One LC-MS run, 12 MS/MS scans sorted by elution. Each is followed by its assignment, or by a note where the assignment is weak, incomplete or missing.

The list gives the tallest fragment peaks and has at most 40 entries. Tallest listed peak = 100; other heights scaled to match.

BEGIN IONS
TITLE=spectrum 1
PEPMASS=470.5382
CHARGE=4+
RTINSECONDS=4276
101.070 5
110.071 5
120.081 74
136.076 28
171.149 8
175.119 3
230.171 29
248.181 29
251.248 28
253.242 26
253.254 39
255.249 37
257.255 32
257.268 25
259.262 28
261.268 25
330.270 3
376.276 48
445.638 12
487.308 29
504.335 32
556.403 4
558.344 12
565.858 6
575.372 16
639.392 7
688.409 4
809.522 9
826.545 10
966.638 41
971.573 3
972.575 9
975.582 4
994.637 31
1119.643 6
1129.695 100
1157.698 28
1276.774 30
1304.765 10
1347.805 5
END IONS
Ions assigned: 120.081 immonium F, 376.276 y1, 966.638 a7, 504.335 y2, 994.637 b7, 1276.774 a9, 487.308 y2-NH3, 230.171 intact tag, 1157.698 b8, 136.076 immonium Y, 575.372 y3, 558.344 y3-NH3, 826.545 b5, 1304.765 b9, 809.522 b5-NH3, 171.149 a2, 101.070 immonium Q, 688.409 b10^2+, 556.403 b3
Possible peptides:
- VVK[TMT6plex]NRPAYFAQK[TMT6plex]	confident
Molecular formula: C82[13C]8H145N21[15N]2O20
Theoretical neutral mass: 1878.1245 Da
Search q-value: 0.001
Precursor neutral mass: 1878.124 Da

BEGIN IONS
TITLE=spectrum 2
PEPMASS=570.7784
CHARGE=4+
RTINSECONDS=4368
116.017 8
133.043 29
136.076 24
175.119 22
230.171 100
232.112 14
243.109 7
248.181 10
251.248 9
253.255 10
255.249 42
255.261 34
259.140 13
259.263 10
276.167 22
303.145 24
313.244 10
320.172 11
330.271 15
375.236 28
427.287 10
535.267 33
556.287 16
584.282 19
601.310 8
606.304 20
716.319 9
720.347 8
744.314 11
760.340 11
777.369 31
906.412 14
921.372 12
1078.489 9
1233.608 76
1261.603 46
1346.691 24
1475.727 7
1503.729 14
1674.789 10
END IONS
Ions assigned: 230.171 intact tag, 1233.608 a7, 1261.603 b7, 535.267 y4, 777.369 y7, 133.043 immonium C(cam), 375.236 y3, 136.076 immonium Y, 303.145 b2-NH3, 276.167 y2, 175.119 y1, 606.304 y5, 584.282 b4, 556.287 a4, 906.412 y8, 1503.729 b9, 259.140 y2-NH3, 760.340 y7-NH3, 320.172 b2, 744.314 b5, 1674.789 b11, 716.319 a5, 720.347 y6, 243.109 internal GNA, 1475.727 a9
Possible peptides:
- YRYTC[Carbamidomethyl]C[Carbamidomethyl]K[TMT6plex]LEGNAC[Carbamidomethyl]VTR	confident
Molecular formula: C92[13C]4H155N28[15N]O29S3
Theoretical neutral mass: 2279.0812 Da
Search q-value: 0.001
Precursor neutral mass: 2279.084 Da

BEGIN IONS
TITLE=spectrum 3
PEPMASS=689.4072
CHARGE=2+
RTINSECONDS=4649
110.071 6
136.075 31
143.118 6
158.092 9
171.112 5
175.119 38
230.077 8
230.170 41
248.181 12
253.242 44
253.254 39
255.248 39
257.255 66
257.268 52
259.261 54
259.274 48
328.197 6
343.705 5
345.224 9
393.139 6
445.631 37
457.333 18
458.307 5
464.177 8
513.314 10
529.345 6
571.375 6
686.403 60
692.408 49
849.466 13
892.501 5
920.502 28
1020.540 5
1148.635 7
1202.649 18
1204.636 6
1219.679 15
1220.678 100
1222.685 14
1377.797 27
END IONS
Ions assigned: 686.403 b4, 692.408 y6, 230.170 intact tag, 175.119 y1, 136.075 immonium Y, 920.502 b6, 1377.797 prec, 457.333 b2, 849.466 b5, 345.224 y3, 158.092 y1-NH3, 464.177 internal NDYA, 393.139 internal NDY, 529.345 y5, 328.197 y3-NH3, 571.375 b3, 458.307 y4, 1020.540 y9
Possible peptides:
- K[TMT6plex]VNDYALAVR	fairly confident
- [TMT6plex]-KVNDYALAVR	doubtful
The site of the modification is ambiguous.
Molecular formula: C59[13C]4H105N16[15N]O17
Theoretical neutral mass: 1376.7979 Da
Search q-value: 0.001
Precursor neutral mass: 1376.800 Da

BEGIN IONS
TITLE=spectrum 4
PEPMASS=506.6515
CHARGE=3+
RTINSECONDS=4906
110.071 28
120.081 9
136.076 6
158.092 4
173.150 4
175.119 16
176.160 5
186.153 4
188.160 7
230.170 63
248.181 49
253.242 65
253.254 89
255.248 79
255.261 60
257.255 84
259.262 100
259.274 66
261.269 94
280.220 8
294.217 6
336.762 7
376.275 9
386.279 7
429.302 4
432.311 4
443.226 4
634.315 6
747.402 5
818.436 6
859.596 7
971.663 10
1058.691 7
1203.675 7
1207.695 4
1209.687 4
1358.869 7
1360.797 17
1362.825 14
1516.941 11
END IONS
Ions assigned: 230.170 intact tag, 175.119 y1, 971.663 b5, 386.279 b3^2+, 1058.691 b6, 818.436 y8, 634.315 y6, 294.217 b1^2+, 747.402 y7, 443.226 y4-NH3, 158.092 y1-NH3
Possible peptides:
- [TMT6plex]-K[TMT6plex]IALSSPTSR	fairly confident
Molecular formula: C61[13C]8H122N16[15N]2O19
Theoretical neutral mass: 1516.9343 Da
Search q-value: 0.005
Precursor neutral mass: 1516.933 Da

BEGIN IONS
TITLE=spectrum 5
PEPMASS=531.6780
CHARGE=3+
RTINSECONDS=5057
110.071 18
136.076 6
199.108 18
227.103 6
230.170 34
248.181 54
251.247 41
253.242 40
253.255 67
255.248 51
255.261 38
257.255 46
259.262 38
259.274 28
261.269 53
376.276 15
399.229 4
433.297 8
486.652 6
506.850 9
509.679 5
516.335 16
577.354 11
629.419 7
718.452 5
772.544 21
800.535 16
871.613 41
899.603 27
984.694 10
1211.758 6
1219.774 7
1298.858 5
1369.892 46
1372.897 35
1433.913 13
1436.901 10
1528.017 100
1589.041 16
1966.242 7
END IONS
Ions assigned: 871.613 a5, 230.170 intact tag, 899.603 b5, 772.544 a4, 800.535 b4, 516.335 y3-CH4SO, 376.276 y1, 506.850 b6^2+, 433.297 y2, 629.419 y4-CH4SO
Possible peptides:
- [TMT6plex]-GK[TMT6plex]GVVLM[Oxidation]GK[TMT6plex] at M+1	leaning
Precursor neutral mass: 1592.012 Da (M+1 peak)

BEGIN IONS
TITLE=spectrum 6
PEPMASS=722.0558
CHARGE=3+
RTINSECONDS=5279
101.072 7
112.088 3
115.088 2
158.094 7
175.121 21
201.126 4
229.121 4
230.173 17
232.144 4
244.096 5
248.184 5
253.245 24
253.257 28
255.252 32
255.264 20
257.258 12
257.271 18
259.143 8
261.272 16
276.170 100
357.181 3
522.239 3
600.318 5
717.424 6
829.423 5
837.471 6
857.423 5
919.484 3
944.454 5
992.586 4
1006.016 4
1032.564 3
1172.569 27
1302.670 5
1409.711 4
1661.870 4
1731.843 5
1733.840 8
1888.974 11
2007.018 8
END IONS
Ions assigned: 276.170 y2, 1172.569 b10, 175.121 y1, 230.173 intact tag, 1888.974 b14, 259.143 y2-NH3, 158.094 y1-NH3, 101.072 immonium Q, 717.424 internal DLK[TMT6plex]M, 857.423 b7, 829.423 a7, 244.096 internal DQ, 600.318 b5, 229.121 b2, 992.586 y6, 201.126 a2, 357.181 b3, 112.088 immonium R-NH3, 522.239 y4
Possible peptides:
- LDQSRQELSDLK[TMT6plex]MDTR	fairly confident
Molecular formula: C86[13C]4H155N26[15N]O32S
Theoretical neutral mass: 2163.1157 Da
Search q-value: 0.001
Precursor neutral mass: 2163.146 Da

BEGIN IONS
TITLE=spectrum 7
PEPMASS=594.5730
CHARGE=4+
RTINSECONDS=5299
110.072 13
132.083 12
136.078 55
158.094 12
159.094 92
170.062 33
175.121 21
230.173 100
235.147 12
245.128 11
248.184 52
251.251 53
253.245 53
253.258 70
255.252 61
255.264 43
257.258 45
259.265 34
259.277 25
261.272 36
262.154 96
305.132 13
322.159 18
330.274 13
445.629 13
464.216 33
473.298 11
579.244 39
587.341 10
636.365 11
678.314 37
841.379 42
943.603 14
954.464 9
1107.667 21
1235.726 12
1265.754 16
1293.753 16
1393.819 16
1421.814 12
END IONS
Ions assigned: 230.173 intact tag, 262.154 y2, 159.094 immonium W, 136.078 immonium Y, 841.379 y7, 579.244 y5, 678.314 y6, 464.216 y4, 175.121 y1, 322.159 a2, 1293.753 b6, 1265.754 a6, 1393.819 a7, 158.094 y1-NH3, 1421.814 b7, 636.365 internal YK[TMT6plex]D, 245.128 y2-NH3, 587.341 internal K[TMT6plex]DN, 954.464 y8
Possible peptides:
- WYK[TMT6plex]DNK[TMT6plex]QIYVDSDSR	confident
Molecular formula: C101[13C]8H165N25[15N]2O32
Theoretical neutral mass: 2374.2323 Da
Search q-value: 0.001
Precursor neutral mass: 2374.263 Da

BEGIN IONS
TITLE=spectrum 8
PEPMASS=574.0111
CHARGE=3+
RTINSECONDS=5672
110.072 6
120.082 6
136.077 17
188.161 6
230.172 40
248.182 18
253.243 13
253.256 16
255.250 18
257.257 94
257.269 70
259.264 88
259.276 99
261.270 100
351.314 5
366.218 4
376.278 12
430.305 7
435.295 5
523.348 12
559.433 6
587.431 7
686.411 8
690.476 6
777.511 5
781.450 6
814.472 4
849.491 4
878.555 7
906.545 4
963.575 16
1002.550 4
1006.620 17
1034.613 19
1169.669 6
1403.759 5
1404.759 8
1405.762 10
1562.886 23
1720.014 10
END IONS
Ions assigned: 230.172 intact tag, 1034.613 b6, 1006.620 a6, 136.077 immonium Y, 963.575 b5, 376.278 y1, 523.348 y2, 1720.014 prec, 686.411 y3, 587.431 b1, 878.555 a4, 559.433 a1, 120.082 immonium F, 690.476 a2, 777.511 a3, 814.472 y5, 906.545 b4, 1002.550 y7
Possible peptides:
- [TMT6plex]-K[TMT6plex]MSTGAYFK[TMT6plex]	confident
Molecular formula: C71[13C]12H133N14[15N]3O19S
Theoretical neutral mass: 1718.9998 Da
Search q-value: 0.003
Precursor neutral mass: 1719.011 Da

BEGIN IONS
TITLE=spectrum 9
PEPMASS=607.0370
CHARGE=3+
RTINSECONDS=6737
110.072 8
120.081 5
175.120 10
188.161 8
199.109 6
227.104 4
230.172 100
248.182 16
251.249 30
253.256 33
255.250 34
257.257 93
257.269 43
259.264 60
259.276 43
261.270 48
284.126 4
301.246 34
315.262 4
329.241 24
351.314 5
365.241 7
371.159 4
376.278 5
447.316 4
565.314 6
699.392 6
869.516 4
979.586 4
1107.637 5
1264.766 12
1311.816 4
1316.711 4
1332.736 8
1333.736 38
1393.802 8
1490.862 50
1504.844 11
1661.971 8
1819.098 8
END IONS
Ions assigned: 230.172 intact tag, 1490.862 y12, 301.246 a1, 329.241 b1, 1264.766 y10, 175.120 y1, 1393.802 y11, 1819.098 prec, 565.314 y5, 699.392 b5, 120.081 immonium F, 1311.816 b9
Possible peptides:
- [TMT6plex]-VPEGSVVK[TMT6plex]GVFSR	leaning
Precursor neutral mass: 1818.089 Da

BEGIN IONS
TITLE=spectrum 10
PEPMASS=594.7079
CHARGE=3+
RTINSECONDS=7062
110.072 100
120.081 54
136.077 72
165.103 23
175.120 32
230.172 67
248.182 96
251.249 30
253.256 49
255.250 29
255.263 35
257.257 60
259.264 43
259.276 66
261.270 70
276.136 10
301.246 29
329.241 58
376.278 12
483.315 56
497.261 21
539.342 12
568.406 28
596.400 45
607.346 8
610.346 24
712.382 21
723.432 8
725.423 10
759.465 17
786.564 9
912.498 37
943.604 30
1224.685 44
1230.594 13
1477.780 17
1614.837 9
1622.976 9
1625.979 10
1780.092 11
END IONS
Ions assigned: 136.077 immonium Y, 230.172 intact tag, 943.604 b4, 539.342 y2, 376.278 y1, 725.423 y3, 786.564 a3
Possible peptides:
- [TMT6plex]-K[TMT6plex]NIELWYK[TMT6plex] at M+1	tentative
Precursor neutral mass: 1781.102 Da (M+1 peak)

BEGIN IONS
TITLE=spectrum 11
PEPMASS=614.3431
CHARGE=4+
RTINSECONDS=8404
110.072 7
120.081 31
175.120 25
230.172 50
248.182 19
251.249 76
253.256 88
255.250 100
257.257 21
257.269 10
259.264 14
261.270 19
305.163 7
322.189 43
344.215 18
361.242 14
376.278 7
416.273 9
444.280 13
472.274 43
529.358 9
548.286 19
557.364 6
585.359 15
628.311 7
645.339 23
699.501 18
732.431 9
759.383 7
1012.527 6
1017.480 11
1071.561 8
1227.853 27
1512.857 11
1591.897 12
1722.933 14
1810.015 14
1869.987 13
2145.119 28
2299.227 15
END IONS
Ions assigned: no assignments
Possible peptides: unidentified
Precursor neutral mass: 2453.343 Da

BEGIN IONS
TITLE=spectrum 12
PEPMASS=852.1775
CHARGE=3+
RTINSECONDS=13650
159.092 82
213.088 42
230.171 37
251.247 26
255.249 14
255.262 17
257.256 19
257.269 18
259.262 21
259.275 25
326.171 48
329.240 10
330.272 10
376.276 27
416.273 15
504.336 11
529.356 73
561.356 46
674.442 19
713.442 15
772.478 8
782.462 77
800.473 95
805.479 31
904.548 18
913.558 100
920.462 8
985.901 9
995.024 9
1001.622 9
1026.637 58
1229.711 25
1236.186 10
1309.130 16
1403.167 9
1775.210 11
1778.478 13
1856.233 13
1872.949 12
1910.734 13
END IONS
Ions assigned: 800.473 b6, 159.092 immonium W, 782.462 b6-H2O, 529.356 b3, 326.171 internal IPD, 561.356 y3, 213.088 internal PD, 230.171 intact tag, 376.276 y1, 674.442 y4, 713.442 b5, 416.273 b2, 504.336 y2, 329.240 b1, 772.478 a6
Possible peptides:
- [TMT6plex]-VSLPSSEIWIPDIVLLGQK[TMT6plex] at M+2	fairly confident
- [TMT6plex]-VSLPSSIEWIPDIVLLGQK[TMT6plex] at M+2	doubtful
The order of two neighbouring residues is in doubt.
Molecular formula: C114[13C]8H200N24[15N]2O32
Theoretical neutral mass: 2551.5031 Da
Precursor neutral mass: 2553.511 Da (M+2 peak)

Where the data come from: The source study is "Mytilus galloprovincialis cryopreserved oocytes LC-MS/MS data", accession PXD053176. The sample is from Mytilus galloprovincialis. The sample: material: oocytes; multiplexed conditions: seawater control, DMSO 1.5 M, ethylene glycol 1.5 M, each cryoprotectant with flash freezing or monitored slow freezing; fraction: 8. The peptides come from proteins digested with trypsin. Data acquired on LTQ Orbitrap Elite.